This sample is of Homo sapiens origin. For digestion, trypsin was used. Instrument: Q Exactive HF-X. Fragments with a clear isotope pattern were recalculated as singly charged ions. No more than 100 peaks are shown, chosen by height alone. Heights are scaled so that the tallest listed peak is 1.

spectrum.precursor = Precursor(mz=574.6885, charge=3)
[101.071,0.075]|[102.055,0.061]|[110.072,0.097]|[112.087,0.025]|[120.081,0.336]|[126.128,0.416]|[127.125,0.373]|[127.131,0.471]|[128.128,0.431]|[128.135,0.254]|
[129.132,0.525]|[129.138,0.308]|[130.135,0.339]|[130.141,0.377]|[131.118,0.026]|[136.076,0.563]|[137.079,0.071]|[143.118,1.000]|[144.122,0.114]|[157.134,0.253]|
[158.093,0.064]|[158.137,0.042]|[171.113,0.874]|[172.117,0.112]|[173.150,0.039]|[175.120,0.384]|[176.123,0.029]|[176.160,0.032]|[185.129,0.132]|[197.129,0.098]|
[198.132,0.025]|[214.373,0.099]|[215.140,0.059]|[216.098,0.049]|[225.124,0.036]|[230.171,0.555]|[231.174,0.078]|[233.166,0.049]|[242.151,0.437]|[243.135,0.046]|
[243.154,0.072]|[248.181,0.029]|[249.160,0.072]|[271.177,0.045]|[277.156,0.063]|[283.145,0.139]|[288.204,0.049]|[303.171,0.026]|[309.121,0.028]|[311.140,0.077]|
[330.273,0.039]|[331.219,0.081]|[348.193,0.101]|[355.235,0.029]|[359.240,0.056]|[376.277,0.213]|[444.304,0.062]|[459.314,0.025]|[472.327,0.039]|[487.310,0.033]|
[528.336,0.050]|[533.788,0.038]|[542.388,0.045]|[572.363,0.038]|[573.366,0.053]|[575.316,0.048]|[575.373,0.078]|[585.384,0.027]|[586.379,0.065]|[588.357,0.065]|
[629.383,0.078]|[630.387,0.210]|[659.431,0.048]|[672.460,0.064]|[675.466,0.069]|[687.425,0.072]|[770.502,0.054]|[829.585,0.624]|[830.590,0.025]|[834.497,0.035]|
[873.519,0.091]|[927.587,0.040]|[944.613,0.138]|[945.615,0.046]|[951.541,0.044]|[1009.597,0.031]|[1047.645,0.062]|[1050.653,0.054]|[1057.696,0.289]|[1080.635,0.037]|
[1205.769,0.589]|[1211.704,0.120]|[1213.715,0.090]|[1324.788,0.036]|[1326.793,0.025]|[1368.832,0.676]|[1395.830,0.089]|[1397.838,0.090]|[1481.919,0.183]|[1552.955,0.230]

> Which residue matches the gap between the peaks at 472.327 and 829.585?
The spacing of 357.258 matches lysine (K) with a TMT 6/10/11-plex tag, whose residue mass is 357.258.

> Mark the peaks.
| m/z | ion |
|---|---|
| 175.12 | y1 +R |
| 288.20 | y2 +L |
| 359.24 | y3 +A |
| 472.33 | y4 +L |
| 829.59 | y5 +K[TMT6plex] |
| 944.61 | y6 +D |
| 1057.70 | y7 +I |
| 171.11 | b2 +AV |
| 242.15 | b3 +A |
| 355.24 | b4 +L |
| 158.09 | y1-NH3 |
| 271.18 | y2-NH3 |
| 927.59 | y6-NH3 |
| 143.12 | a2 |
| 157.13 | AL-CO internal |
| 185.13 | AL internal |
| 249.16 | LY-CO internal |
| 277.16 | LY internal |
| 283.15 | YF-CO internal |
| 311.14 | YF internal |
| 348.19 | ALY internal |
| 542.39 | K[TMT6plex]LA internal |
| 586.38 | IDK[TMT6plex] internal |
| 112.09 | imm R-NH3 |
| 120.08 | imm F |
| 136.08 | imm Y |
| 230.17 | tag ion |
| 126.13 | tag reporter |
| 127.13 | tag reporter |
| 127.13 | tag reporter |
| 128.13 | tag reporter |
| 128.14 | tag reporter |
| 129.13 | tag reporter |
| 129.14 | tag reporter |
| 130.14 | tag reporter |
| 130.14 | tag reporter |
| 137.08 | imm Y+i |
| 144.12 | a2+i |
| 158.14 | AL-CO internal+i |
| 172.12 | b2+i |
| 176.12 | y1+i |
| 231.17 | tag ion+i |
| 243.15 | b3+i |
| 830.59 | y5+i |
| 945.62 | y6+i |

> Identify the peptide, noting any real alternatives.
* AVALYFIDK[TMT6plex]LALR, secure

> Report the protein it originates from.
DNA topoisomerase I, mitochondrial (TOP1MT, Q969P6), residues 312 to 324; it is shared, with other genes numbering 1.

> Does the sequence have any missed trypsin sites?
The enzyme failed to cut after K9, giving a count of 1.